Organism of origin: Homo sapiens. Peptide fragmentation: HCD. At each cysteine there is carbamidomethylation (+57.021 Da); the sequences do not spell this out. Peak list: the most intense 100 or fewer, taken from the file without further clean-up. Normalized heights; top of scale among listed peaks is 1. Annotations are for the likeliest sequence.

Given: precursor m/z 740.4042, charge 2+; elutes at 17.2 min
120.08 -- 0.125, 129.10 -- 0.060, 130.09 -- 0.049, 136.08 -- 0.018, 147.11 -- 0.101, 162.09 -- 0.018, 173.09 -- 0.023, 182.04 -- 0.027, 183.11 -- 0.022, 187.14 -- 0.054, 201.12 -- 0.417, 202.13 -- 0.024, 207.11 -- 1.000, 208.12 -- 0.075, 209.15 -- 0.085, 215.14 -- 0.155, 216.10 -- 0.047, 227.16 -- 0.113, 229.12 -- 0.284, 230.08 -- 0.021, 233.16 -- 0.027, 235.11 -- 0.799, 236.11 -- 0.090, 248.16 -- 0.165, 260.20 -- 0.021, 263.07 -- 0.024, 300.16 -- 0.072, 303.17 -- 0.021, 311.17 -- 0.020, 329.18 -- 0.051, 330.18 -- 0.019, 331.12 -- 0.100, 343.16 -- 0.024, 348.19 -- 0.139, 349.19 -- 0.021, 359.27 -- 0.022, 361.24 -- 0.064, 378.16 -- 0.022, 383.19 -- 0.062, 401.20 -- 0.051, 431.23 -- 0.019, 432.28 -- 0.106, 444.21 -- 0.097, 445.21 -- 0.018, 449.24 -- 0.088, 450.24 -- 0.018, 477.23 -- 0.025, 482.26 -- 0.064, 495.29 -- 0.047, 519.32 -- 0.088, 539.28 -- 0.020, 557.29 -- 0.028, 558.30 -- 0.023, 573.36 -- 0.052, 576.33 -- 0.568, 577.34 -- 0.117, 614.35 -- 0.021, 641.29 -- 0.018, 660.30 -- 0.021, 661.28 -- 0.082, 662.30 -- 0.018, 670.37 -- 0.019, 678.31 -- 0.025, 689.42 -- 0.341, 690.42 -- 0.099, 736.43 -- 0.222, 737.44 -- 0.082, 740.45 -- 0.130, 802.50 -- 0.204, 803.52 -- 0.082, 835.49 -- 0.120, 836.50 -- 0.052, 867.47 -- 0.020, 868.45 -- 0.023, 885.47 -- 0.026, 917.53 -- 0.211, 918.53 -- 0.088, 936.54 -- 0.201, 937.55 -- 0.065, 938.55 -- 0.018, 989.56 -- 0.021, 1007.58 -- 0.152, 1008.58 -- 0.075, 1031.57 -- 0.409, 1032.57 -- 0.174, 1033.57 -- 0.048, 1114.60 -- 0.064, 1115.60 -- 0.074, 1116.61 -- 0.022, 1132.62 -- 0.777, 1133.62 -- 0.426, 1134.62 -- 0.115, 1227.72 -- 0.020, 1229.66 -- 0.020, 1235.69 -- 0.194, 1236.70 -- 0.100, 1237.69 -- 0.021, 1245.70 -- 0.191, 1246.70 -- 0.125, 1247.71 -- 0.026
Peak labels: 147.11 = y(1)+; 248.16 = y(2)+; 361.24 = y(3)+; 432.28 = y(4)+; 519.32 = y(5)+; 576.33 = y(6)+; 689.42 = y(7)+; 802.50 = y(8)+; 917.53 = y(9)+; 1031.57 = y(10)+; 1132.62 = y(11)+; 1245.70 = y(12)+; 235.11 = b(2)+; 348.19 = b(3)+; 449.24 = b(4)+; 678.31 = b(6)+; 129.10 = y(1)-H2O+; 130.09 = y(1)-NH3+; 1114.60 = y(11)-H2O+; 1115.60 = y(11)-NH3+; 614.35 = y(12)-H2O++; 431.23 = b(4)-H2O+; 660.30 = b(6)-H2O+; 661.28 = b(6)-NH3+; 207.11 = a(2)+; 187.14 = internal-IT-CO; 201.12 = internal-DL-CO; 215.14 = internal-IT; 216.10 = internal-TN; 229.12 = internal-DL; 230.08 = internal-ND; 311.17 = internal-ITN-H2O; 329.18 = internal-ITN; 331.12 = internal-TND; 343.16 = internal-NDL; 444.21 = internal-ITND; 120.08 = immonium F; 202.13 = internal-DL-CO M+1; 208.12 = a(2)+ M+1; 236.11 = b(2)+ M+1; 330.18 = internal-ITN M+1; 349.19 = b(3)+ M+1; 445.21 = internal-ITND M+1; 450.24 = b(4)+ M+1; 577.34 = y(6)+ M+1; 690.42 = y(7)+ M+1; 918.53 = y(9)+ M+1; 1032.57 = y(10)+ M+1; 1033.57 = y(10)+ M+2; 1116.61 = y(11)-NH3+ M+1; 1133.62 = y(11)+ M+1; 1134.62 = y(11)+ M+2; 1246.70 = y(12)+ M+1; 1247.71 = y(12)+ M+2
Matches: {"SFITNDLLGSALTK": 0.99}
Calculated monoisotopic mass: 1478.7981 Da
Precursor mass error: -2.8 ppm
Source protein: Inter-alpha-trypsin inhibitor heavy chain H3 (ITIH3, Q06033)
Residues: 202-215
Order not shown by the fragments: S1-F2